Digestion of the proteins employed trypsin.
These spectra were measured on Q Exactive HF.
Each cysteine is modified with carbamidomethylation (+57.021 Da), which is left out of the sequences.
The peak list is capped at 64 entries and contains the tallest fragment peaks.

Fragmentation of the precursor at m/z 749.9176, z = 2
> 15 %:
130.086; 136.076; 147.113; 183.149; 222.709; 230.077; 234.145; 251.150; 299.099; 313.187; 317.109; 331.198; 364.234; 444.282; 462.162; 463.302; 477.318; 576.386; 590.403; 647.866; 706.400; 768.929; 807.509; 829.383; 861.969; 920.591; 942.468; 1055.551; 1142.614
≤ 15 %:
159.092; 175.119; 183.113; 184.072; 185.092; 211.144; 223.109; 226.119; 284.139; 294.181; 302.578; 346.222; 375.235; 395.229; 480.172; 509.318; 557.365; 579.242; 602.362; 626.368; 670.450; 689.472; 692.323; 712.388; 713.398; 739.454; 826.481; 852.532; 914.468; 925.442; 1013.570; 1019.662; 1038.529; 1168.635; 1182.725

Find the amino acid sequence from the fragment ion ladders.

The precursor has m/z 749.9176 and charge 2+, which gives a neutral mass of 1497.821 Da.

y ladder from the C-terminus, baseline water + proton = 19.018:
y1 147.113: +128.095 = K
y2 234.145: +87.032 = S
y3 331.198: +97.053 = P
y4 444.282: +113.084 = L/I
y5 557.365: +113.083 = L/I
y6 670.450: +113.085 = L/I
y7 807.509: +137.059 = H
y8 920.591: +113.082 = L/I
y9 1019.662: +99.071 = V
y10 1182.725: +163.063 = Y
Difference between MH+ and the last y ion: 316.10 = a gap (residues unknown)

Stepping through the b ions from the N-terminus, beginning from a proton (1.007):
b2 230.077: +229.070 = a gap consistent with D + N
b3 317.109: +87.032 = S
b4 480.172: +163.063 = Y
b5 579.242: +99.070 = V
b6 692.323: +113.081 = L/I
b7 829.383: +137.060 = H
b8 942.468: +113.085 = L/I
b9 1055.551: +113.083 = L/I
b10 1168.635: +113.084 = L/I
Last b ion to MH+ minus water: 312.18 = maybe R + R

Sequence with mass gaps: <229.070>SYVLHLLLPSK. L = Leu or Ile.

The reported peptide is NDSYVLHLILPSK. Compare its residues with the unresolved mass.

229.070 = ND (calculated 229.070)
Whole peptide: calculated 1497.819 Da, measured 1497.821.

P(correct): 0.99
Fragment matches: 130.086 (y1-NH3+) | 136.076 (imm Y) | 147.113 (y1+) | 183.149 (internal-LP-CO) | 185.092 (internal-PS) | 211.144 (internal-LP) | 230.077 (b2+) | 234.145 (y2+) | 251.150 (internal-LH) | 299.099 (b3-H2O+) | 313.187 (y3-H2O+) | 317.109 (b3+) | 331.198 (y3+) | 364.234 (internal-LHL) | 444.282 (y4+) | 462.162 (b4-H2O+) | 463.302 (internal-VLHL) | 477.318 (internal-LHLI) | 480.172 (b4+) | 557.365 (y5+) | 579.242 (b5+) | 670.450 (y6+) | 692.323 (b6+) | 807.509 (y7+) | 829.383 (b7+) | 914.468 (a8+) | 920.591 (y8+) | 925.442 (b8-NH3+) | 942.468 (b8+) | 1019.662 (y9+) | 1038.529 (b9-NH3+) | 1055.551 (b9+) | 1168.635 (b10+) | 1182.725 (y10+)